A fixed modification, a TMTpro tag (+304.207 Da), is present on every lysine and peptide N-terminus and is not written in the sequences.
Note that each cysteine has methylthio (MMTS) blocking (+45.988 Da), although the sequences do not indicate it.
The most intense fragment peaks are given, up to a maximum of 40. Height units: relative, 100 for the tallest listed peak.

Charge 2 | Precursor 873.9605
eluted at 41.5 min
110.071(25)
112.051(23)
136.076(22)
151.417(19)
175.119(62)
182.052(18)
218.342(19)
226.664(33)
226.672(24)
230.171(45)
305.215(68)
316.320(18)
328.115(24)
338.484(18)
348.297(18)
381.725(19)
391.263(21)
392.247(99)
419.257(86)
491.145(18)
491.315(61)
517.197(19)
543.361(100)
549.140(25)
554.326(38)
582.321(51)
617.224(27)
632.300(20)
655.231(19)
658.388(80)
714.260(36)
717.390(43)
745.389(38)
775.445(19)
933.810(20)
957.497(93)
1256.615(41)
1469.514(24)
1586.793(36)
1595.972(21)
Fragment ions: [(543.36, "y5"), (392.25, "b1"), (957.50, "y9"), (658.39, "y6"), (305.22, "cleaved tag"), (175.12, "y1"), (491.32, "b2"), (1256.62, "y12"), (328.12, "internal PDD")]
Top hit: SVPSDSPDDIAALR (prob. 0.85)
PTMs: only the fixed ones
Molecular formula: C68[13C]7H124N18[15N]2O27
Calculated mass: 1745.9120 Da
Precursor error: -3.2 ppm
Intensity explained: 42%
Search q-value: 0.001
Observed mass: 1745.906 Da
Specificity: one end was not made by the enzyme

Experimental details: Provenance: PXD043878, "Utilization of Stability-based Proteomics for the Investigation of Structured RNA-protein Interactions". The biological source of the sample is Homo sapiens. Sample conditions: strain: LNCaP; material: nuclear lysate. Digestion enzyme: trypsin. Instrument used: Orbitrap Exploris 480. Fragmentation used: HCD.